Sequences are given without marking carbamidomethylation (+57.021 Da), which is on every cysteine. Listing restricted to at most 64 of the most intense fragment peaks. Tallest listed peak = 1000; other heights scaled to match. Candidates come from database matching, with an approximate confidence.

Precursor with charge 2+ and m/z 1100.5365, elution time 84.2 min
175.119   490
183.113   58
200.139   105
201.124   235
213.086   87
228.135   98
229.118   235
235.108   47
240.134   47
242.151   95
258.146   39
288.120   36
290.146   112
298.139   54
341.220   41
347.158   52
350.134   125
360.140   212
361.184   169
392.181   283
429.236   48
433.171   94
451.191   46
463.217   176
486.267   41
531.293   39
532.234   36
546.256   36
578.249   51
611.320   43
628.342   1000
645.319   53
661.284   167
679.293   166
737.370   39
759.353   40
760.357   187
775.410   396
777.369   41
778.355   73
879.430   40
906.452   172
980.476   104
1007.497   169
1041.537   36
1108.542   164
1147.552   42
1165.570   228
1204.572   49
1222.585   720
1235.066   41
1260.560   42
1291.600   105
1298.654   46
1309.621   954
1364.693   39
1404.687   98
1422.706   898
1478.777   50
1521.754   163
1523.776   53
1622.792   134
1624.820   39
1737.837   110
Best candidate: DLYAN(+0.98)TVLSGGTTMFPGIADR (high)
Mods: deamidation on N5; Chemical formula: C96H150N24O33S; Explained intensity: 83%; Bond coverage: 18 of 20; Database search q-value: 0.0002; Measured neutral mass: 2199.058 Da
Peak labels: y1 at 175.119; a2 at 201.124; b2 at 229.118; internal-YA at 235.108; internal-LSG-H2O at 240.134; internal-GIA at 242.151; internal-LSG at 258.146; internal-AN(+0.98)T at 288.120; y2 at 290.146; internal-YAN(+0.98) at 350.134; y3 at 361.184; b3 at 392.181; internal-N(+0.98)TVL at 429.236; b4 at 463.217; y5 at 531.293; y10-NH3++ at 546.256; b5 at 578.249; y6-NH3 at 611.320; y6 at 628.342; b6-H2O at 661.284; b6 at 679.293; b7-H2O at 760.357; y7 at 775.410; b7 at 778.355; y8 at 906.452; y9 at 1007.497; y10 at 1108.542; y11-H2O at 1147.552; y11 at 1165.570; y12-H2O at 1204.572; y12 at 1222.585; y13-H2O at 1291.600; y13 at 1309.621; y14-H2O at 1404.687; y14 at 1422.706; y15 at 1521.754; y17 at 1737.837

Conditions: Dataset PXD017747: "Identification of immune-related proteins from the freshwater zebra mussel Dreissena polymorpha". This sample is of Dreissena polymorpha origin. Digestion was done with trypsin. The mass spectrometer used for acquisition was Q Exactive HF.